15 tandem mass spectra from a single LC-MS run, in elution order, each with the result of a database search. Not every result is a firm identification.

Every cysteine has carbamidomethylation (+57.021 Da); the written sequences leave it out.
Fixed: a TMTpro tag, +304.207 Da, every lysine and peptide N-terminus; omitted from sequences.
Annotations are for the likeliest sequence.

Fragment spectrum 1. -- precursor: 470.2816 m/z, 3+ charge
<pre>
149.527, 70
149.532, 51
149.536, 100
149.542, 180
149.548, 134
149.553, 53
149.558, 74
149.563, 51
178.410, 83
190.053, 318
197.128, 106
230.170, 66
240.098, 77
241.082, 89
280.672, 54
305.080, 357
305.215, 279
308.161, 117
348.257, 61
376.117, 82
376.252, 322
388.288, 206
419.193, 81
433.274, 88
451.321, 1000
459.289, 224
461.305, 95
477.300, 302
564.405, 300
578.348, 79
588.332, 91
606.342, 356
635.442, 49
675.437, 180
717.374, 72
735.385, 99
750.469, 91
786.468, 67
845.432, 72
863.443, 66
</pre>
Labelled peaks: none
Putative peptide: no peptide assigned

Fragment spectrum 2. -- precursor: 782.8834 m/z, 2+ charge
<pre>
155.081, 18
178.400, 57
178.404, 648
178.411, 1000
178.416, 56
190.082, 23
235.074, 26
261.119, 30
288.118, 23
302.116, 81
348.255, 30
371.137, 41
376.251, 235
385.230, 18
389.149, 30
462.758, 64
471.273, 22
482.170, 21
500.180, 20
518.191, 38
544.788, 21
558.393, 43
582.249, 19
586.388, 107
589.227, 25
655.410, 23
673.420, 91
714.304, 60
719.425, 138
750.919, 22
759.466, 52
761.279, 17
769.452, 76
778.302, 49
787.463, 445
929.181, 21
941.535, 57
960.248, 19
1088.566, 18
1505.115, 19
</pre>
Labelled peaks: y2 +GN = 190.082; y3 +A = 261.119; y8 = 778.302; b1 +A = 376.251; b3 +PI = 586.388; b4 +S = 673.420; b5 +N = 787.463; b7 +PG = 941.535; b8 +M[Oxidation] = 1088.566; y8-CH4SO = 714.304; y8-NH3 = 761.279; b4-H2O = 655.410; b5-H2O = 769.452; a1 = 348.255; a3 = 558.393; a5 = 759.466; int SEA = 288.118; int PGM[Oxidation] = 302.116; int PGM[Oxidation]S = 389.149; int PGM[Oxidation]SE = 518.191; int PGM[Oxidation]SEA = 589.227
Putative peptide: APISNPGM[Oxidation]SEAGN
Certainty: almost certain, 99%
Bonds covered: 8 of 12
Order taken from the database: P2-I3, P6-G7, S9-E10, G12-N13

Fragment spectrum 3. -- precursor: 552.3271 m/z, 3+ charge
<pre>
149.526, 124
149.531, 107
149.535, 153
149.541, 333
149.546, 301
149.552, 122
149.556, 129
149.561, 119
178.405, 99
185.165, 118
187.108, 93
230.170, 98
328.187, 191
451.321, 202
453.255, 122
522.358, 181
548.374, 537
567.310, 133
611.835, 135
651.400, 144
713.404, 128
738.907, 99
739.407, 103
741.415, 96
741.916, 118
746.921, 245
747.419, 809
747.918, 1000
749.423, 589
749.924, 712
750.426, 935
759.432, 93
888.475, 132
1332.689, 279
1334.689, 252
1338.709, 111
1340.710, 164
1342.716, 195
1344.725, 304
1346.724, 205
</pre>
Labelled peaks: y1 +K = 451.321; y2 +A = 522.358; y3 +E = 651.400; b5²⁺ = 453.255; b7²⁺ +VE = 567.310; b4-NH3 = 759.432; b5-NH3 = 888.475
Putative peptide: SLRDEVEAK
Certainty: more likely than not, 75%

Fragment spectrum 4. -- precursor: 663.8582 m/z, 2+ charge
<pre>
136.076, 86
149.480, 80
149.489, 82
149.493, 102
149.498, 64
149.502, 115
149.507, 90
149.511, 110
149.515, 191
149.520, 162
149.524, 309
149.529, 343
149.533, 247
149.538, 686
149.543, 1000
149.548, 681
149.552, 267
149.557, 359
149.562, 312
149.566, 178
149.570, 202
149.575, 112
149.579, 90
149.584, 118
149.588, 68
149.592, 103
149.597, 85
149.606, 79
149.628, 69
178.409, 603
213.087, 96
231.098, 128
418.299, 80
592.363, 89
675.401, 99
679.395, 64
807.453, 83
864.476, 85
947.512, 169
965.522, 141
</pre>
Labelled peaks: b1 +L = 418.299; b3 +SS = 592.363; b4 +S = 679.395; b5 +Q = 807.453; b6 +G = 864.476; b7 +T = 965.522; y2-H2O = 231.098; b7-H2O = 947.512
Putative peptide: LSSSQGTIET
Certainty: highly likely, 90%
Bonds covered: 6 of 9
Order taken from the database: I8-T10

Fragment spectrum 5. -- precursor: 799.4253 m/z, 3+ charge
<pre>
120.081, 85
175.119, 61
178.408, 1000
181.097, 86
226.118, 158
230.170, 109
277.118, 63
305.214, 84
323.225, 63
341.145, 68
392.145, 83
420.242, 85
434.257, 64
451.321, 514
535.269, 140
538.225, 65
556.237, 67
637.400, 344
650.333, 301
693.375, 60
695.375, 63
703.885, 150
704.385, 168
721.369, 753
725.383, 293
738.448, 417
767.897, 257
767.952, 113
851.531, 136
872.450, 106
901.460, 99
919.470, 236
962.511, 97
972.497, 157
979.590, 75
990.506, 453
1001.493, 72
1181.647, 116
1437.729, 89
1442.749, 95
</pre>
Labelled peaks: y1 +K = 451.321; y2 +W = 637.400; y3 +T = 738.448; y4 +L = 851.531; y5 +Q = 979.590; y7 +N[Deamidated]S = 1181.647; y9²⁺ +PQ = 703.885; b1 +D = 420.242; b3 +TE = 650.333; b4 +A = 721.369; b6 +PT = 919.470; b7 +A = 990.506; y9-NH3²⁺ = 695.375; b6-H2O = 901.460; b7-H2O = 972.497; a4 = 693.375; a7 = 962.511; int PQ = 226.118; int PQN[Deamidated] = 341.145; int PQN[Deamidated]SQ = 556.237; cleaved tag = 305.214; y9²⁺ 13C = 704.385
Putative peptide: DTEAPTAPQN[Deamidated]SQLTWK
Certainty: highly likely, 85%
Bonds covered: 11 of 15
Order taken from the database: T2-E3, P5-T6, P8-Q9, N10-S11

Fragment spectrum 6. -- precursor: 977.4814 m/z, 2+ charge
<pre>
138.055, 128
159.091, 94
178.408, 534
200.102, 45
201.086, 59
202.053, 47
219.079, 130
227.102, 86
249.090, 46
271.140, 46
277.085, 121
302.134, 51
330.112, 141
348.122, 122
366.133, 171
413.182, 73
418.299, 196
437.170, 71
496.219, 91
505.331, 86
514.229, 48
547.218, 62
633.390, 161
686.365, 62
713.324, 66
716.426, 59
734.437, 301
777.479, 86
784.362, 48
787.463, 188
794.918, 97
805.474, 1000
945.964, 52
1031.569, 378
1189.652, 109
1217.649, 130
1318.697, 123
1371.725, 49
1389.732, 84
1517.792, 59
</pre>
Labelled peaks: y3 +M[Oxidation]EA = 366.133; y4 +A = 437.170; b1 +I = 418.299; b2 +S = 505.331; b3 +Q = 633.390; b4 +T = 734.437; b5 +A = 805.474; b7 +PE = 1031.569; b8 +W = 1217.649; b9 +T = 1318.697; b10 +A = 1389.732; b11 +Q = 1517.792; y2-H2O = 201.086; y3-CH4SO = 302.134; y3-H2O = 348.122; y5-H2O = 547.218; b4-H2O = 716.426; b5-H2O = 787.463; b10-H2O = 1371.725; a5 = 777.479; a8 = 1189.652; int AQ = 200.102; int AM[Oxidation] = 219.079; int PE = 227.102; int M[Oxidation]E-CO = 249.090; int AQA = 271.140; int M[Oxidation]E = 277.085; int PEW = 413.182; int PEWT = 514.229; int PEWTAQ = 713.324; imm(W) = 159.091
Putative peptide: ISQTAPEWTAQAM[Oxidation]EA
Certainty: almost certain, 99%
Bonds covered: 11 of 14
Order taken from the database: P6-E7, M13-A15

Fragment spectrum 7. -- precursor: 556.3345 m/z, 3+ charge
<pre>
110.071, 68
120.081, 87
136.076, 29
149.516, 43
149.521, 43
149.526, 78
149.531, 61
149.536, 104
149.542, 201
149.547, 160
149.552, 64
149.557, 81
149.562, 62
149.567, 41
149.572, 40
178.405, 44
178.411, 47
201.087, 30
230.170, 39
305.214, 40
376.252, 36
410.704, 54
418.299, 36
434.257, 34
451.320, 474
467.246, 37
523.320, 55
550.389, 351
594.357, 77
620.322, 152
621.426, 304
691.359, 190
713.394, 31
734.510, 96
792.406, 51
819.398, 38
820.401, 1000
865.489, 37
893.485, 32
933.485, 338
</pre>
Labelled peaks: y1 +K = 451.320; y2 +V = 550.389; y3 +A = 621.426; y4 +L = 734.510; b1 +E = 434.257; b3 +AD = 620.322; b4 +A = 691.359; b5 +E = 820.401; b6 +I = 933.485; a5 = 792.406; int AE = 201.087; cleaved tag = 305.214
Putative peptide: EADAEILAVK
Certainty: almost certain, 99%
Bonds covered: 8 of 9
Order taken from the database: A2-D3

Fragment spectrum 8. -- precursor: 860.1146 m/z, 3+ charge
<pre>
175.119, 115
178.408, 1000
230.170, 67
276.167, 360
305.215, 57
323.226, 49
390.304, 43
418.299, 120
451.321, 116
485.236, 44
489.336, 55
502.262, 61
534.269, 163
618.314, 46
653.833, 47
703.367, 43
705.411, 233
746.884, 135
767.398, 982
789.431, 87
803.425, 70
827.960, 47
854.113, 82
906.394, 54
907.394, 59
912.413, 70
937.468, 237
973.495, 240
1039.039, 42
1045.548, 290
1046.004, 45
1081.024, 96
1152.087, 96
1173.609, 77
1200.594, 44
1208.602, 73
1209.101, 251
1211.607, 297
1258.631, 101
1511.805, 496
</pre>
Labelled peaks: y1 +R = 175.119; y2 +T = 276.167; y4 +PE = 502.262; y9 = 973.495; y11 +SL = 1173.609; y15 = 1511.805; y18²⁺ +PQD[Cation:Na] = 937.468; y21²⁺ +ASE = 1081.024; b1 +L = 418.299; b2 +A = 489.336; b4 +SE = 705.411; y4-NH3 = 485.236; a1 = 390.304; prec-H2O³⁺ = 854.113; cleaved tag = 305.215
Putative peptide: LASEPQDPAAVSLPTSSVPETR, carrying a sodium ion in place of a proton (+21.982 Da) at an undetermined site
Certainty: about even, 40%

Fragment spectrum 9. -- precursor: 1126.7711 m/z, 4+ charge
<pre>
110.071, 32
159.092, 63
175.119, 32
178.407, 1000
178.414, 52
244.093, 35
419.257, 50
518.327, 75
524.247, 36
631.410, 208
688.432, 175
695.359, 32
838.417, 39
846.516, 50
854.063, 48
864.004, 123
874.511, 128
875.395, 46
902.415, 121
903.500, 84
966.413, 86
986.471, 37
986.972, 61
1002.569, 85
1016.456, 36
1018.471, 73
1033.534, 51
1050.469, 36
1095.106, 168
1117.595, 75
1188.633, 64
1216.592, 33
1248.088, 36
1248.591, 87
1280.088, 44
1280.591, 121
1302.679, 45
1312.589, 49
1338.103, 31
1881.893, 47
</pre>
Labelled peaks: y1 +R = 175.119; y9 = 966.413; y19²⁺ = 1050.469; b1 +N = 419.257; b2 +V = 518.327; b3 +L = 631.410; b4 +G = 688.432; b5 +W = 874.511; b6 +Q = 1002.569; b7 +D = 1117.595; b8 +A = 1188.633; b9 +N = 1302.679; b14 = 1881.893; y19-CH4SO²⁺ = 1018.471; a5 = 846.516; int PTTSH = 524.247; imm(H) = 110.071; imm(W) = 159.092
Putative peptide: NVLGWQDANSTEFDPTTSHPVVVDM[Oxidation]PEHNPGQM[Dioxidation]GGTMR
Certainty: less likely, 20%
Next best: NVLGWQDANSTEFDPTTSHPVVVDM[Oxidation]PEHNPGQMGGTM[Dioxidation]R - less likely, 15%

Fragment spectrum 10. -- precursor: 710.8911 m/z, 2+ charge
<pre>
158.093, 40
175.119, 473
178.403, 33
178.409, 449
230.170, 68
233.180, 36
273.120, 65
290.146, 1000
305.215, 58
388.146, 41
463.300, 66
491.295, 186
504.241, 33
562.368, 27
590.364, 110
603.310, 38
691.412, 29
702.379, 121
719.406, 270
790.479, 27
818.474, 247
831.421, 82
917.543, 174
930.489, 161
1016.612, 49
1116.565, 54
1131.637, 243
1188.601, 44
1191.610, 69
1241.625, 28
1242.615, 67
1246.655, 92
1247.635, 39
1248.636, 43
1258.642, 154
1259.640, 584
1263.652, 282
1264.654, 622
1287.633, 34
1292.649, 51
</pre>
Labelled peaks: y1 +R = 175.119; y2 +D = 290.146; y4 +VD = 504.241; y5 +V = 603.310; y6 +V = 702.379; y7 +E = 831.421; y8 +V = 930.489; b1 +W = 491.295; b2 +V = 590.364; b3 +E = 719.406; b4 +V = 818.474; b5 +V = 917.543; b6 +V = 1016.612; b7 +D = 1131.637; b8 +D = 1246.655; y1-NH3 = 158.093; y2-NH3 = 273.120; y3-NH3 = 388.146; a1 = 463.300; a2 = 562.368; a3 = 691.412; a4 = 790.479; cleaved tag = 305.215
Putative peptide: WVEVVVDDR
Certainty: almost certain, 99%
Bonds covered: 8 of 8
Order taken from the database: none

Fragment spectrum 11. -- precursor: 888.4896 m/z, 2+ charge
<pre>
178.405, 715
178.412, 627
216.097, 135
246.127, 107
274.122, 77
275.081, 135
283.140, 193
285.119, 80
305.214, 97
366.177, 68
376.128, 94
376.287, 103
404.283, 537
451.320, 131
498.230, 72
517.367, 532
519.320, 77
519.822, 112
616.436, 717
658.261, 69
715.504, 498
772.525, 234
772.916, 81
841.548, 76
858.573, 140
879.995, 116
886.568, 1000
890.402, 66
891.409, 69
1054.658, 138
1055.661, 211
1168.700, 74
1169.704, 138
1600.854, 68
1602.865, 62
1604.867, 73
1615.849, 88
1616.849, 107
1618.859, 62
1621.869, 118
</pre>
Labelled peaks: y8 = 890.402; b1 +V = 404.283; b2 +I = 517.367; b3 +V = 616.436; b4 +V = 715.504; b5 +G = 772.525; b6 +N = 886.568; b8 +PA = 1054.658; b9 +N = 1168.700; a1 = 376.287; a6 = 858.573; int NT = 216.097; int CL-CO = 246.127; int CL = 274.122; int NC = 275.081; int NPA = 283.140; int TNC = 376.128; int PANTN = 498.230; int PANTNC = 658.261; cleaved tag = 305.214; y8 13C = 891.409
Putative peptide: VIVVGNPANTNCLT
Certainty: almost certain, 99%
Bonds covered: 8 of 13
Order taken from the database: P7-A8, T10-T14

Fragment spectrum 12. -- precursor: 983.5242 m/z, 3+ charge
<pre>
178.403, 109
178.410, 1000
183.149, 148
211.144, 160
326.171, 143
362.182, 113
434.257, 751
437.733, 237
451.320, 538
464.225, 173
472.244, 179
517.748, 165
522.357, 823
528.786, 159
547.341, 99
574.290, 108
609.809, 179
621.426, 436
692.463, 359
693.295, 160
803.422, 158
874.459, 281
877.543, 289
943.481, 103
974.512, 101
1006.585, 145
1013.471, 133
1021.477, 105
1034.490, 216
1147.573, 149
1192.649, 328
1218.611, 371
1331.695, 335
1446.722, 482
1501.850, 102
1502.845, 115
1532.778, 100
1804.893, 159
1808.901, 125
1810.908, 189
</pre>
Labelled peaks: y1 +K = 451.320; y2 +A = 522.357; y3 +V = 621.426; y4 +A = 692.463; y7 +GGA = 877.543; y8 +E = 1006.585; y10 +GE = 1192.649; y13 +PLV = 1501.850; b1 +E = 434.257; b5 = 803.422; b6 +A = 874.459; b7 +C = 1034.490; b8 +L = 1147.573; b9 +A = 1218.611; b10 +I = 1331.695; b11 +D = 1446.722; int PL-CO = 183.149; int PL = 211.144; int IDP = 326.171; y13 13C = 1502.845
Putative peptide: EPGSQACLAIDPLVGEEGGAAVAK picked at isotope +1
Certainty: highly likely, 90%
Bonds covered: 15 of 23
Order taken from the database: P2-Q5, P12-V14, G15-E16, G18-A20

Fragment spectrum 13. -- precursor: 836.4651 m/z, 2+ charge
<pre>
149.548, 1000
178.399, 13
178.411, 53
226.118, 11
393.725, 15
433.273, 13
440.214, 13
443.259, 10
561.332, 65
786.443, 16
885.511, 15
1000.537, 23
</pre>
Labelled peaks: b1 +Q = 433.273; b2 +Q = 561.332; b4 +PQ = 786.443; b5 +V = 885.511; b6 +D = 1000.537
Putative peptide: QQPQVDLDQLIA
Certainty: highly likely, 90%
Bonds covered: 5 of 11
Order taken from the database: P3-Q4, L7-A12

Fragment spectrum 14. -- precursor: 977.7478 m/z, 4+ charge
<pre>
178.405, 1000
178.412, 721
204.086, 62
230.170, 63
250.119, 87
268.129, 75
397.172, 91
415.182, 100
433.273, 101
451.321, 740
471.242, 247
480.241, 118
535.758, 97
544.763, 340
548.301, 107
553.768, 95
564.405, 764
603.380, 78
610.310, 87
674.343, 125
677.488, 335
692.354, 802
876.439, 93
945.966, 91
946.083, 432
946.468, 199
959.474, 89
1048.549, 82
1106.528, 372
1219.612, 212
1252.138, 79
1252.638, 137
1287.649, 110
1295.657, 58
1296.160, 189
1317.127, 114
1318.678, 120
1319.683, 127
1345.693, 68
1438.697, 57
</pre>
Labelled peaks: y1 +K = 451.321; y2 +L = 564.405; y3 +L = 677.488; y19²⁺ = 1252.138; y20²⁺ +S = 1295.657; b1 +Q = 433.273; b2 +D = 548.301; b4 +GS = 692.354; b6 +PS = 876.439; b8 +TE = 1106.528; b9 +L = 1219.612; b10 +V = 1318.678; b4-H2O = 674.343; b7-H2O = 959.474; int PSTE = 415.182; y19²⁺ 13C = 1252.638; b10 13C = 1319.683
Putative peptide: QDGSPSTELVSGGSDNQVIHW[Trp->Kynurenin]EIEDNQLLK
Certainty: less likely, 30%

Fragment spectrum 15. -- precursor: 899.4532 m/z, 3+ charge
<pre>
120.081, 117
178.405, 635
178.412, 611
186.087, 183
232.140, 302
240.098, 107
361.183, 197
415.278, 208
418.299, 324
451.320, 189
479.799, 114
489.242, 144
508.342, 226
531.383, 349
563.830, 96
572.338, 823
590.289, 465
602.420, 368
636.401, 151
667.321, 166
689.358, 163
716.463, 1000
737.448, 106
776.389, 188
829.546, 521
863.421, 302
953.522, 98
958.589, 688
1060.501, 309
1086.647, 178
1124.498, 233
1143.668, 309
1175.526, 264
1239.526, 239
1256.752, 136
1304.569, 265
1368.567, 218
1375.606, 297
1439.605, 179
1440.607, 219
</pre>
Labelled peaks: y2 +GR = 232.140; y3 +E = 361.183; y4 +Q = 489.242; y5 +T = 590.289; y6 +V = 689.358; y7 +S = 776.389; y8 +S = 863.421; y11 +GGM[Oxidation] = 1124.498; y12 +D = 1239.526; y13 +E = 1368.567; y14 +A = 1439.605; b1 +I = 418.299; b2 +L = 531.383; b3 +A = 602.420; b4 +N = 716.463; b5 +L = 829.546; b6 +E = 958.589; b7 +Q = 1086.647; b8 +G = 1143.668; b9 +L = 1256.752; y11-CH4SO = 1060.501; y12-CH4SO = 1175.526; y13-CH4SO = 1304.569; y14-CH4SO = 1375.606; int AN = 186.087; y14 13C = 1440.607
Putative peptide: ILANLEQGLAEDGGM[Oxidation]SSVTQEGR picked at isotope +1
Certainty: almost certain, 99%
Bonds covered: 19 of 22
Order taken from the database: G13-M15, G22-R23

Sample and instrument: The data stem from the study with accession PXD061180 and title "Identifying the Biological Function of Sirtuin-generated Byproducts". The sample is from Homo sapiens. The sample: strain: HCT116; material: cell lysate; extract: soluble fraction after 48-58 °C heat gradient; multiplexed treatments: water control, O-acetyl-ADP-ribose, ADP-ribose, nicotinamide, NAD, AMP (1 mM each). The peptides result from digestion with trypsin. Recorded with HCD fragmentation (instrument: Orbitrap Fusion Lumos).